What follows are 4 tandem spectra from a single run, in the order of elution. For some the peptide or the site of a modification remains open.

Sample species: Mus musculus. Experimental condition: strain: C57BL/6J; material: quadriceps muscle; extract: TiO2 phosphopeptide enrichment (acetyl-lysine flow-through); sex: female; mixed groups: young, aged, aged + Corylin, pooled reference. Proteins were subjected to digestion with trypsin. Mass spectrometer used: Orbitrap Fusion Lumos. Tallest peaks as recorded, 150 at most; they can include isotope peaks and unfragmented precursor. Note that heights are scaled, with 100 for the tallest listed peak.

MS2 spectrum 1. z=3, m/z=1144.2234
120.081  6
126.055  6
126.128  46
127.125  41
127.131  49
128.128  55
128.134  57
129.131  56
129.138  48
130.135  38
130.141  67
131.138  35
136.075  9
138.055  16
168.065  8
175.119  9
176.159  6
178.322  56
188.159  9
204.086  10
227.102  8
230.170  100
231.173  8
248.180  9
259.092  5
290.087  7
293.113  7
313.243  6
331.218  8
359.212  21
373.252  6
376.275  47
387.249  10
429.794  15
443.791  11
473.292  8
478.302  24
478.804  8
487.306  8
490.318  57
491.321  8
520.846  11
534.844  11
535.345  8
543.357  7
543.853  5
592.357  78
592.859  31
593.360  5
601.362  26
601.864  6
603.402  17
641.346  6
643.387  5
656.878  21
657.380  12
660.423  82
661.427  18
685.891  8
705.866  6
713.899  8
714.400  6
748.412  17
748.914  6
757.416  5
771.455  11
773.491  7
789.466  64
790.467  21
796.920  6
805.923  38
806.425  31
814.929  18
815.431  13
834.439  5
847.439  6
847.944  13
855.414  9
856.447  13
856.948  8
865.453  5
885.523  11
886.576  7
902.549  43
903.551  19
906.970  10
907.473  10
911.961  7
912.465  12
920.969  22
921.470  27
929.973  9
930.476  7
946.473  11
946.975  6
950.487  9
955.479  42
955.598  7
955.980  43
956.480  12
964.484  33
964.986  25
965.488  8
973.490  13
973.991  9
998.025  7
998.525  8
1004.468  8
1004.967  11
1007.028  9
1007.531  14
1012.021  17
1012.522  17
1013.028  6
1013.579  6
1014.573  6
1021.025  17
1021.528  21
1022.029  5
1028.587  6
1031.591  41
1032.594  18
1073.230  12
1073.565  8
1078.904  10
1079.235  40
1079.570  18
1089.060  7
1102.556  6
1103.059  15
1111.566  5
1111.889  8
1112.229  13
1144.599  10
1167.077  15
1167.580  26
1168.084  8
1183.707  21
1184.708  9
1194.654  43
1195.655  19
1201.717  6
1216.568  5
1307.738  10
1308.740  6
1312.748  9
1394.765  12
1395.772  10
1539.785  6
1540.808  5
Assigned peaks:
| m/z | ion |
|---|---|
| 376.275 | y1 |
| 490.318 | y2 |
| 603.402 | y3 |
| 660.423 | y4 |
| 789.466 | y5 |
| 902.549 | y6 |
| 1031.591 | y7 |
| 1194.654 | y8 |
| 1307.738 | y9 |
| 359.212 | b1 |
| 773.491 | b3 |
| 387.249 | b3^2 |
| 886.576 | b4 |
| 443.791 | b4^2 |
| 641.346 | b7^2 |
| 705.866 | b8^2 |
| 473.292 | y2-NH3 |
| 771.455 | y5-H2O |
| 885.523 | y6-NH3 |
| 1013.579 | y7-H2O |
| 955.598 | b5-H3PO4 |
| 478.302 | b5-H3PO4^2 |
| 534.844 | b6-H3PO4^2 |
| 1183.707 | b7-H3PO4 |
| 592.357 | b7-H3PO4^2 |
| 1312.748 | b8-H3PO4 |
| 656.878 | b8-H3PO4^2 |
| 713.899 | b10-H3PO4^2 |
| 757.416 | b11-H3PO4^2 |
| 814.929 | b12-H3PO4^2 |
| 865.453 | b13-H3PO4^2 |
| 929.973 | b14-H3PO4^2 |
| 331.218 | a1 |
| 1111.566 | precursor-H3PO4^3 |
| 293.113 | int YE |
| 136.075 | Y immonium |
| 230.170 | cleaved tag |
| 126.128 | tag reporter |
| 127.125 | tag reporter |
| 127.131 | tag reporter |
| 128.128 | tag reporter |
| 128.134 | tag reporter |
| 129.131 | tag reporter |
| 129.138 | tag reporter |
| 130.135 | tag reporter |
| 130.141 | tag reporter |
| 131.138 | tag reporter |
| 231.173 | cleaved tag+i |
| 478.804 | b5-H3PO4^2+i |
| 491.321 | y2+i |
| 535.345 | b6-H3PO4^2+i |
| 592.859 | b7-H3PO4^2+i |
| 593.360 | b7-H3PO4^2+2i |
| 657.380 | b8-H3PO4^2+i |
| 661.427 | y4+i |
| 714.400 | b10-H3PO4^2+i |
| 790.467 | y5+i |
| 815.431 | b12-H3PO4^2+i |
| 903.551 | y6+i |
| 930.476 | b14-H3PO4^2+i |
| 1032.594 | y7+i |
| 1184.708 | b7-H3PO4+i |
| 1195.655 | y8+i |
| 1308.740 | y9+i |
What it could be:
#1 (tmt)-EGK(tmt)LS(ph)LDEGGSDTES(ph)LYEIEGLNK(tmt)	85%
#2 (tmt)-EGK(tmt)LS(ph)LDEGGSDT(ph)ESLYEIEGLNK(tmt)	10%
PTMs: a TMT 6/10/11-plex tag on the N-terminus, a TMT 6/10/11-plex tag on K3, phosphorylation on S5, phosphorylation on S15 and a TMT 6/10/11-plex tag on K24
Precursor mass error: +1.0 ppm
Cleavages seen: 14 of 23
Protein match: Voltage-dependent L-type calcium channel subunit alpha-1S (Cacna1s, Q02789)

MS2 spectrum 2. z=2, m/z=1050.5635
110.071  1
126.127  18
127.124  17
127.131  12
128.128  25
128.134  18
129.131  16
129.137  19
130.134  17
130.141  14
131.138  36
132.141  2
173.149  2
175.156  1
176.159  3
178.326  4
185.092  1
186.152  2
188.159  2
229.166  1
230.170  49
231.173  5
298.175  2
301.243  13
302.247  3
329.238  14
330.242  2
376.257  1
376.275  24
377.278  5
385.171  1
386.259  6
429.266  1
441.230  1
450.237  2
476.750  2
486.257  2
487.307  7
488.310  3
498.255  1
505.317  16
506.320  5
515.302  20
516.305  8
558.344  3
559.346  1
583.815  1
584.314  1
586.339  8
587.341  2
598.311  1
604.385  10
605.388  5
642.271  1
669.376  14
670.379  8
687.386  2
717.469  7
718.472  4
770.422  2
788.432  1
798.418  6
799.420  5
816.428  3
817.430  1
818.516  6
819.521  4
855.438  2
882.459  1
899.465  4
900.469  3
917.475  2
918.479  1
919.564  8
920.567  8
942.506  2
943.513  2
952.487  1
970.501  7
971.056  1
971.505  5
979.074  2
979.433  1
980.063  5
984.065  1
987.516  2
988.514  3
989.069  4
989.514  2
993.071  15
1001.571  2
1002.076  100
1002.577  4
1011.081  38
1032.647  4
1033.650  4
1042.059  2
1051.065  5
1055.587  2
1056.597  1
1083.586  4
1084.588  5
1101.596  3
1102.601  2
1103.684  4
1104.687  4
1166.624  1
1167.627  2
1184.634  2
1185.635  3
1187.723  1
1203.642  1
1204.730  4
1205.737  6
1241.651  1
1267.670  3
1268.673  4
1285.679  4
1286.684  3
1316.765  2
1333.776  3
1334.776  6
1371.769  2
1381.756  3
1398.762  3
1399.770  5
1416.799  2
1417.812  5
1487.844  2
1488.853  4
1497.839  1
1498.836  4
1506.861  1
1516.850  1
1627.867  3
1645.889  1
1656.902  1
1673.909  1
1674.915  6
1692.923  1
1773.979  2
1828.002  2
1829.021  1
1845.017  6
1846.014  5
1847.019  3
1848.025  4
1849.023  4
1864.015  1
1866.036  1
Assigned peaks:
| m/z | ion |
|---|---|
| 376.275 | y1 |
| 505.317 | y2 |
| 604.385 | y3 |
| 717.469 | y4 |
| 818.516 | y5 |
| 919.564 | y6 |
| 1032.647 | y7 |
| 1103.684 | y8 |
| 329.238 | b1 |
| 386.259 | b2 |
| 515.302 | b3 |
| 586.339 | b4 |
| 687.386 | b5 |
| 816.428 | b6 |
| 1267.670 | y9-NH3 |
| 1487.844 | y12-H3PO4 |
| 1673.909 | y14-H3PO4 |
| 669.376 | b5-H2O |
| 798.418 | b6-H2O |
| 899.465 | b7-H3PO4 |
| 979.433 | b7-H2O |
| 970.501 | b8-H3PO4 |
| 1083.586 | b9-H3PO4 |
| 1184.634 | b10-H3PO4 |
| 1285.679 | b11-H3PO4 |
| 1398.762 | b12-H3PO4 |
| 1497.839 | b13-H3PO4 |
| 301.243 | a1 |
| 487.307 | a3 |
| 558.344 | a4 |
| 788.432 | a6 |
| 1001.571 | precursor-H3PO4^2 |
| 1042.059 | precursor-NH3^2 |
| 230.170 | cleaved tag |
| 126.127 | tag reporter |
| 127.124 | tag reporter |
| 127.131 | tag reporter |
| 128.128 | tag reporter |
| 128.134 | tag reporter |
| 129.131 | tag reporter |
| 129.137 | tag reporter |
| 130.134 | tag reporter |
| 130.141 | tag reporter |
| 131.138 | tag reporter |
| 132.141 | tag reporter+i |
| 231.173 | cleaved tag+i |
| 302.247 | a1+i |
| 330.242 | b1+i |
| 377.278 | y1+i |
| 488.310 | a3+i |
| 506.320 | y2+i |
| 516.305 | b3+i |
| 559.346 | a4+i |
| 587.341 | b4+i |
| 605.388 | y3+i |
| 670.379 | b5-H2O+i |
| 718.472 | y4+i |
| 799.420 | b6-H2O+i |
| 817.430 | b6+i |
| 819.521 | y5+i |
| 900.469 | b7-H3PO4+i |
| 920.567 | y6+i |
| 971.505 | b8-H3PO4+i |
| 1033.650 | y7+i |
| 1084.588 | b9-H3PO4+i |
| 1104.687 | y8+i |
| 1268.673 | y9-NH3+i |
| 1286.684 | b11-H3PO4+i |
| 1399.770 | b12-H3PO4+i |
What it could be:
#1 (tmt)-VGEATET(ph)ALTTLVEK(tmt)	65%
#2 (tmt)-VGEAT(ph)ETALTTLVEK(tmt)	35%
Protein match: Sarcoplasmic/endoplasmic reticulum calcium ATPase 1 (Atp2a1, Q8R429)

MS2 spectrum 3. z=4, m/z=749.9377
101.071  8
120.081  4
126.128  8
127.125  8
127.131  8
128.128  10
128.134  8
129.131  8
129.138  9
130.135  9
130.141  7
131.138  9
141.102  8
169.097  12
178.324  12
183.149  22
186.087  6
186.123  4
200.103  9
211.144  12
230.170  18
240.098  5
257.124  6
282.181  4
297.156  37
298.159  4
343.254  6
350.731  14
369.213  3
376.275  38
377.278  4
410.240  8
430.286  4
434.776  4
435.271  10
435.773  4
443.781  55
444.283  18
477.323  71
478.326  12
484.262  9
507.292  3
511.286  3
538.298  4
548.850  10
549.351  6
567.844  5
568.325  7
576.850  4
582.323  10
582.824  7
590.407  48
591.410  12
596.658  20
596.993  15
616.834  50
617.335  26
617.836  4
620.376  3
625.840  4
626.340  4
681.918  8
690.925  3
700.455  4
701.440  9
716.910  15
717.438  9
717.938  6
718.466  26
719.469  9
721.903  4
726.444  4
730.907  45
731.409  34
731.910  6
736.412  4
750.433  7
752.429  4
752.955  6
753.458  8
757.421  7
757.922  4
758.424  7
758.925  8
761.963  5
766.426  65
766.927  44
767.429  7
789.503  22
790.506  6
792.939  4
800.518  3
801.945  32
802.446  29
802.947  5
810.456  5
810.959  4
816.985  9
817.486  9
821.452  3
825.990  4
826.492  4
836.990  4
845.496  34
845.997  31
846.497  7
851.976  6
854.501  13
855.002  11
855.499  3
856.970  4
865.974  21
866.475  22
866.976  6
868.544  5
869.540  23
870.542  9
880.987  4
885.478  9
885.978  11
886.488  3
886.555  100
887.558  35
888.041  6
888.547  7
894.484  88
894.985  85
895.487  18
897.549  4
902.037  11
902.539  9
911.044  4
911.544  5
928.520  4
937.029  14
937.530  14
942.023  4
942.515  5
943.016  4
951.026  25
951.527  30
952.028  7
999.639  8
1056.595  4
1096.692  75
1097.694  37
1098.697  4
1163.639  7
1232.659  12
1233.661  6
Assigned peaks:
| m/z | ion |
|---|---|
| 376.275 | y1 |
| 477.323 | y2 |
| 590.407 | y3 |
| 718.466 | y4 |
| 789.503 | y5 |
| 886.555 | y6 |
| 443.781 | y6^2 |
| 999.639 | y7 |
| 1096.692 | y8 |
| 548.850 | y8^2 |
| 343.254 | b1 |
| 430.286 | b2 |
| 800.518 | b5 |
| 484.262 | b6^2 |
| 1163.639 | b8 |
| 582.323 | b8^2 |
| 625.840 | b9^2 |
| 730.907 | b11^2 |
| 766.426 | b12^2 |
| 801.945 | b13^2 |
| 865.974 | b14^2 |
| 894.484 | b15^2 |
| 951.026 | b16^2 |
| 700.455 | y4-H2O |
| 701.440 | y4-NH3 |
| 350.731 | y4-H2O^2 |
| 868.544 | y6-H2O |
| 434.776 | y6-H2O^2 |
| 869.540 | b6-H3PO4 |
| 435.271 | b6-H3PO4^2 |
| 1232.659 | b9-H2O |
| 576.850 | b9-H3PO4^2 |
| 616.834 | b9-H2O^2 |
| 681.918 | b11-H3PO4^2 |
| 721.903 | b11-H2O^2 |
| 717.438 | b12-H3PO4^2 |
| 757.421 | b12-H2O^2 |
| 752.955 | b13-H3PO4^2 |
| 792.939 | b13-H2O^2 |
| 816.985 | b14-H3PO4^2 |
| 856.970 | b14-H2O^2 |
| 845.496 | b15-H3PO4^2 |
| 885.478 | b15-H2O^2 |
| 885.978 | b15-NH3^2 |
| 902.037 | b16-H3PO4^2 |
| 942.023 | b16-H2O^2 |
| 942.515 | b16-NH3^2 |
| 141.102 | int PA-CO |
| 169.097 | int PA |
| 183.149 | int PL-CO |
| 186.087 | int QG |
| 200.103 | int AQ |
| 211.144 | int PL |
| 257.124 | int AQG |
| 282.181 | int PLA |
| 297.156 | int PAQ |
| 369.213 | int SPLA |
| 410.240 | int LPAQ |
| 507.292 | int PLPAQ |
| 511.286 | int PAQLT |
| 538.298 | int PLAAQG |
| 620.376 | int PLPAQL |
| 101.071 | Q immonium |
| 230.170 | cleaved tag |
| 126.128 | tag reporter |
| 127.125 | tag reporter |
| 127.131 | tag reporter |
| 128.128 | tag reporter |
| 128.134 | tag reporter |
| 129.131 | tag reporter |
| 129.138 | tag reporter |
| 130.135 | tag reporter |
| 130.141 | tag reporter |
| 131.138 | tag reporter |
| 298.159 | int PAQ+i |
| 377.278 | y1+i |
| 435.773 | b6-H3PO4^2+i |
| 444.283 | y6^2+i |
| 478.326 | y2+i |
| 549.351 | y8^2+i |
| 582.824 | b8^2+i |
| 591.410 | y3+i |
| 617.335 | b9-H2O^2+i |
| 617.836 | b9-H2O^2+2i |
| 626.340 | b9^2+i |
| 717.938 | b12-H3PO4^2+i |
| 719.469 | y4+i |
| 731.409 | b11^2+i |
| 731.910 | b11^2+2i |
| 753.458 | b13-H3PO4^2+i |
| 757.922 | b12-H2O^2+i |
| 766.927 | b12^2+i |
| 767.429 | b12^2+2i |
| 790.506 | y5+i |
| 802.446 | b13^2+i |
| 802.947 | b13^2+2i |
| 817.486 | b14-H3PO4^2+i |
| 845.997 | b15-H3PO4^2+i |
| 846.497 | b15-H3PO4^2+2i |
| 866.475 | b14^2+i |
| 866.976 | b14^2+2i |
| 870.542 | b6-H3PO4+i |
| 886.488 | b15-NH3^2+i |
| 887.558 | y6+i |
| 894.985 | b15^2+i |
| 895.487 | b15^2+2i |
| 902.539 | b16-H3PO4^2+i |
| 943.016 | b16-NH3^2+i |
| 951.527 | b16^2+i |
| 952.028 | b16^2+2i |
| 1097.694 | y8+i |
| 1098.697 | y8+2i |
| 1233.661 | b9-H2O+i |
What it could be:
#1 (tmt)-LSLTRS(ph)PVSPLAAQGIPLPAQLTK(tmt)	95%
PTMs: a TMT 6/10/11-plex tag on the N-terminus, phosphorylation on S6 and a TMT 6/10/11-plex tag on K24
Precursor mass error: -0.8 ppm
Cleavages seen: 19 of 23
Protein match: BTB/POZ domain-containing protein KCTD15 (Kctd15, Q8K0E1)

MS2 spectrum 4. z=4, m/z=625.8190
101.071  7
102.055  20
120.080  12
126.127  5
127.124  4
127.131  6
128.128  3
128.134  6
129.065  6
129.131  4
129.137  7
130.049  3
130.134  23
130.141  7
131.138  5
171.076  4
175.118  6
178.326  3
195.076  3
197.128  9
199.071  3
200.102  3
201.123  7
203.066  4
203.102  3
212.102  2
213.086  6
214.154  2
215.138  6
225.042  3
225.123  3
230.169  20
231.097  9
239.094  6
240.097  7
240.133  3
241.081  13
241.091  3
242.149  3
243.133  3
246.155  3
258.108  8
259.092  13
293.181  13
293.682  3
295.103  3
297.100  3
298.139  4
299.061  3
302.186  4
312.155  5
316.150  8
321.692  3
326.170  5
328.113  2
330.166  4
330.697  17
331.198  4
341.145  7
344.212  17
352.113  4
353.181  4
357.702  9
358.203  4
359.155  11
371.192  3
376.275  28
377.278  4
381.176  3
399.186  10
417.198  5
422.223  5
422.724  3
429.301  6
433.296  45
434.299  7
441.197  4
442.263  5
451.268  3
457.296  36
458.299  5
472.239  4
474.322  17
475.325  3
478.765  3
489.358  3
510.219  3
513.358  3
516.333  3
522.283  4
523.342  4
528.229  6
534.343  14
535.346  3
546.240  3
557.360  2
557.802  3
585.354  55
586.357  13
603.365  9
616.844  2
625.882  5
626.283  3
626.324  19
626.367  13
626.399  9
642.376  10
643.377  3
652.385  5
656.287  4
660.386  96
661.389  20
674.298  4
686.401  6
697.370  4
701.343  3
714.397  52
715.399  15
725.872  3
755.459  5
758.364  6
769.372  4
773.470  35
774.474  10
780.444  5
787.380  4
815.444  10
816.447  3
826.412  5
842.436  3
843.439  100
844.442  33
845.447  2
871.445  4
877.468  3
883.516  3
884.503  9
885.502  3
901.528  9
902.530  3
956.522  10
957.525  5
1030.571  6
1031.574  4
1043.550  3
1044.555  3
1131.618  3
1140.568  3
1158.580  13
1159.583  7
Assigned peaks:
| m/z | ion |
|---|---|
| 376.275 | y1 |
| 433.296 | y2 |
| 534.343 | y3 |
| 701.343 | y4 |
| 758.364 | y5 |
| 871.445 | y6 |
| 344.212 | b1 |
| 457.296 | b2 |
| 585.354 | b3 |
| 714.397 | b4 |
| 843.439 | b5 |
| 956.522 | b6 |
| 1043.550 | b7 |
| 1158.580 | b8 |
| 516.333 | y3-H2O |
| 603.365 | y4-H3PO4 |
| 302.186 | y4-H3PO4^2 |
| 660.386 | y5-H3PO4 |
| 330.697 | y5-H3PO4^2 |
| 773.470 | y6-H3PO4 |
| 901.528 | y7-H3PO4 |
| 451.268 | y7-H3PO4^2 |
| 1030.571 | y8-H3PO4 |
| 1131.618 | y9-H3PO4 |
| 697.370 | b4-NH3 |
| 826.412 | b5-NH3 |
| 1140.568 | b8-H2O |
| 429.301 | a2 |
| 557.360 | a3 |
| 686.401 | a4 |
| 815.444 | a5 |
| 197.128 | int LT-H2O |
| 201.123 | int IS |
| 203.066 | int SD |
| 203.102 | int TE-CO |
| 213.086 | int TE-H2O |
| 214.154 | int LQ-CO |
| 215.138 | int LT |
| 225.123 | int EI-H2O |
| 231.097 | int TE |
| 240.097 | int QE-H2O |
| 241.081 | int EE-H2O |
| 242.149 | int LQ |
| 243.133 | int EI |
| 258.108 | int QE |
| 259.092 | int EE |
| 298.139 | int ISD-H2O |
| 312.155 | int EIS-H2O |
| 316.150 | int ISD |
| 330.166 | int EIS |
| 341.145 | int TEQ-H2O |
| 353.181 | int LQE-H2O |
| 359.155 | int TEQ |
| 371.192 | int LQE |
| 417.198 | int SDLT |
| 472.239 | int LTEQ |
| 101.071 | Q immonium |
| 102.055 | E immonium |
| 230.169 | cleaved tag |
| 126.127 | tag reporter |
| 127.124 | tag reporter |
| 127.131 | tag reporter |
| 128.128 | tag reporter |
| 128.134 | tag reporter |
| 129.131 | tag reporter |
| 129.137 | tag reporter |
| 130.134 | tag reporter |
| 130.141 | tag reporter |
| 131.138 | tag reporter |
| 331.198 | y5-H3PO4^2+i |
| 377.278 | y1+i |
| 434.299 | y2+i |
| 458.299 | b2+i |
| 535.346 | y3+i |
| 586.357 | b3+i |
| 661.389 | y5-H3PO4+i |
| 715.399 | b4+i |
| 774.474 | y6-H3PO4+i |
| 816.447 | a5+i |
| 844.442 | b5+i |
| 845.447 | b5+2i |
| 902.530 | y7-H3PO4+i |
| 957.525 | b6+i |
| 1031.574 | y8-H3PO4+i |
| 1044.555 | b7+i |
| 1159.583 | b8+i |
What it could be:
#1 (tmt)-NLQEEISDLTEQLGS(ph)TGK(tmt)	98%
PTMs: a TMT 6/10/11-plex tag on the N-terminus, phosphorylation on S15 and a TMT 6/10/11-plex tag on K18
Precursor mass error: -1.7 ppm
Cleavages seen: 14 of 17
Protein match: Myosin-7 (Myh7, Q91Z83)